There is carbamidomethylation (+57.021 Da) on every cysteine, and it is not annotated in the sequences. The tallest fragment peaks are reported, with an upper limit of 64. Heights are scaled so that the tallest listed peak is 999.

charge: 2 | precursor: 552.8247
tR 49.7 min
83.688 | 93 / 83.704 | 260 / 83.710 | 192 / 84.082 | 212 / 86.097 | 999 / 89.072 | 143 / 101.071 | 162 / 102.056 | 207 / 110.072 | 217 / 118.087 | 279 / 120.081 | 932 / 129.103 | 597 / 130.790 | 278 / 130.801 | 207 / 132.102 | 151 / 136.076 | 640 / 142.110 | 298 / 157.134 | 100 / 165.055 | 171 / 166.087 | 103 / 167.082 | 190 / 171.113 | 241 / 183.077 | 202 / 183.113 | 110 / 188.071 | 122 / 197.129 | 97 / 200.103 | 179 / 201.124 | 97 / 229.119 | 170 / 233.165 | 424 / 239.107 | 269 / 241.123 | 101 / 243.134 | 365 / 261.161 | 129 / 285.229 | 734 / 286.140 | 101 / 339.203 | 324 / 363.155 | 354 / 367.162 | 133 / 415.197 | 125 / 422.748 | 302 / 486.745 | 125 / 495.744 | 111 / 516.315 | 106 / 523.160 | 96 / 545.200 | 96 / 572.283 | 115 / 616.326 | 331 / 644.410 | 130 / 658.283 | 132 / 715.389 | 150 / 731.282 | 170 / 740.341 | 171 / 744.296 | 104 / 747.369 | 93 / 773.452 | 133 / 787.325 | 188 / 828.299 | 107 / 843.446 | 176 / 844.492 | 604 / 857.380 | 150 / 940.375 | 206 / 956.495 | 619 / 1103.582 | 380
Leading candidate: FIAEKVREI (99%)
PTMs: none | Formula: C51H85N13O14 | Calculated monoisotopic mass: 1103.6339 Da | Precursor mass error: +0.9 ppm | Source protein: RNA-binding protein Nova-2 (NOVA2, Q9UNW9) | Position in protein: 98-106 | Species: Homo sapiens | Observed mass: 1103.635 Da | Order taken from the database: F1-I2, V6-R7
Peak assignments:
Imm-K-NH3: 84.082
Imm-L/I: 86.097
Imm-E: 102.056
Imm-F: 120.081
y(1): 132.102
a(2): 233.165
y(2)-H2O: 243.134
b(2): 261.161
y(4): 516.315
y(5): 644.410
y(6): 773.452
b(7): 844.492

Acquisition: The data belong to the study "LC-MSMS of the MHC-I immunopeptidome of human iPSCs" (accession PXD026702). Source organism: Homo sapiens. Recorded for this sample: strain: Fibro-iPSC; material: cells; treatment: interferon gamma; dose: 40 ng/mL; time: 72 hours; extract: MHC class I immunoprecipitation (W6/32). Proteolytic digestion was not part of the sample preparation. Which instrument? Q Exactive HF.